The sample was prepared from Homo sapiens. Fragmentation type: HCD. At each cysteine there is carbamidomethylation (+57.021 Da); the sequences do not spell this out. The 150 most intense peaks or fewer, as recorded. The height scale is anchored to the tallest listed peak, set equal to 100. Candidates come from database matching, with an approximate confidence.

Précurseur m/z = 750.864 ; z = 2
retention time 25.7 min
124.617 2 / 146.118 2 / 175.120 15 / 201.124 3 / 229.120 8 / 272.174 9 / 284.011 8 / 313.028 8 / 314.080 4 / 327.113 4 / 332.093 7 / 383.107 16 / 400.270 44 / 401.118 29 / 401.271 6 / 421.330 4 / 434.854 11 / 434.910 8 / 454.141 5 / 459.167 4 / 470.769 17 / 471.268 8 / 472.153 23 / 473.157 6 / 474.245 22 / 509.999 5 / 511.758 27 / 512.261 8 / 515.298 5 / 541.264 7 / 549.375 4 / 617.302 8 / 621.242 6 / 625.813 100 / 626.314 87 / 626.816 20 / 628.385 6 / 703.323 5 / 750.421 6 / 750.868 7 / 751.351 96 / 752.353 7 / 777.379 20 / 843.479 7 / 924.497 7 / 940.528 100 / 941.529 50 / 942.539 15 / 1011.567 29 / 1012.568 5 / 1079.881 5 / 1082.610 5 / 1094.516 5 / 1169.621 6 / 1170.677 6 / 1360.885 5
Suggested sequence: [Carbamyl]-CQSAAPSQLDKPR (90%)
PTMs: carbamylation on the N-terminus | Matched intensity: 37% | Precursor neutral mass: 1499.713 Da | Order not shown by the fragments: C1-Q2, S7-Q8
Labelled peaks: 175.120 = y1, 272.174 = y2, 400.270 = y3, 515.298 = y4, 628.385 = y5, 843.479 = y7, 940.528 = y8, 470.769 = y8++, 1011.567 = y9, 1082.610 = y10, 1169.621 = y11, 750.868 = parent++, 201.124 = LD-CO internal, 229.120 = LD internal, 541.264 = PSQLD internal, 401.271 = y3 13C, 471.268 = y8++ 13C, 941.529 = y8 13C, 942.539 = y8 13C2, 1012.568 = y9 13C